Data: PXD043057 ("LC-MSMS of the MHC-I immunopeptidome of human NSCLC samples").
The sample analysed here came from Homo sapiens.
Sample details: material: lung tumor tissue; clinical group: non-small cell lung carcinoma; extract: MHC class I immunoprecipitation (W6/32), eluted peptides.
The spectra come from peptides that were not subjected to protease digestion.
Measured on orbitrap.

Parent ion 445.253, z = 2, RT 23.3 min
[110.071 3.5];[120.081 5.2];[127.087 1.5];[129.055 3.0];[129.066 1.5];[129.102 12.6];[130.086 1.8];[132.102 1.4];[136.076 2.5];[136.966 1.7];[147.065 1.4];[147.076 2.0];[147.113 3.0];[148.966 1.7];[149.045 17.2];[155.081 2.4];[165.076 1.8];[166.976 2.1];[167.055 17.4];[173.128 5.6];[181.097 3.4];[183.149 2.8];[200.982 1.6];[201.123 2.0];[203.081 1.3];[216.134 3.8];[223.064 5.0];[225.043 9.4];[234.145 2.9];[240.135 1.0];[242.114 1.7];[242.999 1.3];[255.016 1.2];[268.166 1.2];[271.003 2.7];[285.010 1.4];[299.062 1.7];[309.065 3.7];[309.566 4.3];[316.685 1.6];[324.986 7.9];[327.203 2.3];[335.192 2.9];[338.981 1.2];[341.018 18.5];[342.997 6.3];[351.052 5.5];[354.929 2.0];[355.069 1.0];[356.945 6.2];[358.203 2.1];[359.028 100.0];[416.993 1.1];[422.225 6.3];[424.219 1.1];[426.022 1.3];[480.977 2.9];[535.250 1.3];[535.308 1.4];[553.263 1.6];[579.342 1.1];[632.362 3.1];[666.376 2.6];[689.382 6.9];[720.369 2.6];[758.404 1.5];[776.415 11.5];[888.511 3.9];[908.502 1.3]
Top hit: ISGPISTSK
How sure: secure
Competing matches: -
Mods: none; Theoretical neutral mass: 888.4916 Da; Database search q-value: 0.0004; Observed mass: 888.491 Da
Assigned peaks: 147.113: y1, 234.145: y2, 335.192: y3, 422.225: y4, 535.308: y5, 632.362: y6, 316.685: y6++, 689.382: y7, 776.415: y8, 201.123: b2, 129.102: y1-H2O, 130.086: y1-NH3, 216.134: y2-H2O, 758.404: y8-H2O, 240.135: b3-H2O, 173.128: a2